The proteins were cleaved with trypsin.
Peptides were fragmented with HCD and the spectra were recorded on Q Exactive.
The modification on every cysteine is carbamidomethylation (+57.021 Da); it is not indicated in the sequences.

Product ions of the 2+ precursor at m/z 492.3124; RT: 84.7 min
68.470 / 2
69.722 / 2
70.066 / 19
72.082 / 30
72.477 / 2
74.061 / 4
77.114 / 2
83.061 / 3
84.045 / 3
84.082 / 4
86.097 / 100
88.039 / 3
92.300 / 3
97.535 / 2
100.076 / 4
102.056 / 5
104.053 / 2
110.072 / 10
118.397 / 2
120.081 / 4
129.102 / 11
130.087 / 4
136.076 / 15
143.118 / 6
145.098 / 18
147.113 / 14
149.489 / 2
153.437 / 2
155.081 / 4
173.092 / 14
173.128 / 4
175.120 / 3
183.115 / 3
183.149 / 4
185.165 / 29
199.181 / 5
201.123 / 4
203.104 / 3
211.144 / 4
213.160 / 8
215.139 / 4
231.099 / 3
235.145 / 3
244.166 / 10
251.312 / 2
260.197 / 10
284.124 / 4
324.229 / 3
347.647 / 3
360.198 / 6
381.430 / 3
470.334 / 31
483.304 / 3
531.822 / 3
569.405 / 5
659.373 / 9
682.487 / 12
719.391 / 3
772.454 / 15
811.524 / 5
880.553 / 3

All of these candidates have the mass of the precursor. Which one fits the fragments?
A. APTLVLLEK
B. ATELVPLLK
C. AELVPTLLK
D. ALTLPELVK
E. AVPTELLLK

ATELVPLLK, option B.

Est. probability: 99%
Interpreted peaks:
70.066	Imm-P
72.082	Imm-V
74.061	Imm-T
84.045	Imm-E-H2O
84.082	Imm-K-NH3
86.097	Imm-L/I
102.056	Imm-E
129.102	y1-H2O+
130.087	y1-NH3+
145.098	a2+
147.113	y1+
155.081	b2-H2O+
173.092	b2+
183.149	int PL-CO
185.165	int LV-CO
203.104	int TE-CO
211.144	int PL
213.160	int LV
231.099	int TE
260.197	y2+
284.124	b3-H2O+
324.229	int PLL
470.334	y4+
483.304	prec-H2O++
569.405	y5+
682.487	y6+
811.524	y7+